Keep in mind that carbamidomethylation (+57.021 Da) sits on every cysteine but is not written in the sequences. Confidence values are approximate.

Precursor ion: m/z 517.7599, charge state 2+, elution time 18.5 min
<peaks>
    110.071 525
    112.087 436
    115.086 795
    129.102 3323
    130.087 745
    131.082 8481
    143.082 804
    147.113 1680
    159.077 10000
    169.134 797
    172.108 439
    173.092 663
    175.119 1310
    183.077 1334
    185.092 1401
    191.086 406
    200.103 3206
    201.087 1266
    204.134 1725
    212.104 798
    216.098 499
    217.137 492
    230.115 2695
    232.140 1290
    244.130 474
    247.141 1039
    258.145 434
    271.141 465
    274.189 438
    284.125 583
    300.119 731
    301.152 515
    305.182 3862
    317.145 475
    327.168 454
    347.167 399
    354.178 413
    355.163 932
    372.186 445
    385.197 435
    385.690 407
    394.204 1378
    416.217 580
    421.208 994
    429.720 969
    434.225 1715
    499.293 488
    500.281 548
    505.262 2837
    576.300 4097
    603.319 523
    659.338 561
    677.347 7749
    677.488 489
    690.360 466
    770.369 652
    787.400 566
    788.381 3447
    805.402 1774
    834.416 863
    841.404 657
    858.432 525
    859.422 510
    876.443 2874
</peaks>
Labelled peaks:
ion	m/z
y1	147.113
y2	204.134
y3	305.182
y4	434.225
y5	505.262
y6	576.300
y7	677.347
y8	805.402
y9	876.443
b2	159.077
b3	230.115
y1-H2O	129.102
y1-NH3	130.087
y4-H2O	416.217
y5-H2O²⁺	244.130
y7-H2O	659.338
y8-H2O	787.400
y8-NH3	788.381
y8-H2O²⁺	394.204
y9-H2O	858.432
y9-NH3	859.422
y9-H2O²⁺	429.720
b3-H2O	212.104
a2	131.082
internal-AA-CO	115.086
internal-AA	143.082
internal-AQ-CO	172.108
internal-TA	173.092
internal-AE-H2O	183.077
internal-AQ	200.103
internal-AE	201.087
internal-AAQ	271.141
internal-AQT	301.152
internal-AAQT	372.186
Top candidate: SAAQTAAETGK
Confidence: very strong
Modifications: none
Chemical formula: C41H71N13O18
Calculated monoisotopic mass: 1033.5040 Da
Precursor mass error: +1.2 ppm
Explained intensity: 79%
Backbone bonds with an ion: 9 of 10
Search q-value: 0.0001
Neutral mass: 1033.505 Da

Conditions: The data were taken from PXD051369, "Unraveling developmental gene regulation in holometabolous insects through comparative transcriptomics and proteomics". Species of origin: Bombyx mori. Experimental condition: material: whole animal; time: egg, freshly laid (white); stage: egg. The protein sample was treated with trypsin for digestion. The measurements used Orbitrap Exploris 480 as the mass spectrometer and HCD for fragmentation.